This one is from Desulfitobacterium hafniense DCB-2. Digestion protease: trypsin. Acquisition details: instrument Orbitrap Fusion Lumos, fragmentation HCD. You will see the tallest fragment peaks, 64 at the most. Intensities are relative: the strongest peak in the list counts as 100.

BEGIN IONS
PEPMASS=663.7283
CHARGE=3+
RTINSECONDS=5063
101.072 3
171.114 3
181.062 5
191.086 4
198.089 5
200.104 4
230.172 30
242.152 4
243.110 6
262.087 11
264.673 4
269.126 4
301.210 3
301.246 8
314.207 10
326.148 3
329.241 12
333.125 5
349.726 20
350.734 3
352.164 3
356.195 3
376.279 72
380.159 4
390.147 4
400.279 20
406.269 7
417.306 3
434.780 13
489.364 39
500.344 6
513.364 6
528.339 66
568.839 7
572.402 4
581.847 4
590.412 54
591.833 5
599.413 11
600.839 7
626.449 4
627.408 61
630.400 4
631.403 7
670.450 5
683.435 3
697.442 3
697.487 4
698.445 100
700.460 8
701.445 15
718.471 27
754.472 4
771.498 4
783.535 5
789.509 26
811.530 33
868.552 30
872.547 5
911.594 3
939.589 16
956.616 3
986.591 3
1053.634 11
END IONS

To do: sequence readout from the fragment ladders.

The neutral mass is 1988.163 Da for the 3+ precursor at m/z 663.7283.

y series | from C-terminus | start H2O + H+ (19.018):
y1 376.279: +357.261 = K(+229.16)
y2 489.364: +113.085 = L/I
y3 590.412: +101.048 = T
y4 718.471: +128.059 = Q
y5 789.509: +71.038 = A
What is left from the last y ion to MH+: 1199.66 = a gap of unknown composition

Starting from a proton (1.007), the b series reads from the N-terminus:
b1 329.241: +328.234 = V with the terminal +229.16
b2 400.279: +71.038 = A
b3 528.339: +128.060 = Q
b4 627.408: +99.069 = V
b5 698.445: +71.037 = A
b6 811.530: +113.085 = L/I
b7 868.552: +57.022 = G
b8 939.589: +71.037 = A
b9 1053.634: +114.045 = N

b 1053.634 plus y 789.509 differs from the neutral mass plus two protons by 147.03 = M(+15.99)

The sequence assigned to this spectrum is [+229.1629]-VAQVALGANM[+15.9949]AQTIK[+229.1629], and its computed mass is 1988.149 Da. Caveat: nothing in these steps tells L from I.

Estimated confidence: confident
Peak labels:
101.07: immonium Q
171.11: int. VA
200.10: int. AQ
230.17: tag ion
242.15: int. ALG
243.11: int. GAN
262.09: int. NM[+15.9949]
301.25: a_1
329.24: b_1
333.13: int. ANM[+15.9949]
350.73: y_4-H2O(2+)
356.20: int. LGAN
376.28: y_1
390.15: int. GANM[+15.9949]
400.28: b_2
489.36: y_2
500.34: a_3
528.34: b_3
572.40: y_3-H2O
590.41: y_3
599.41: a_4
627.41: b_4
670.45: a_5
698.45: b_5
700.46: y_4-H2O
701.45: y_4-NH3
718.47: y_4
771.50: y_5-H2O
783.54: a_6
789.51: y_5
811.53: b_6
868.55: b_7
872.55: y_6-CH4SO
911.59: a_8
939.59: b_8
986.59: y_7-CH4SO
1053.63: b_9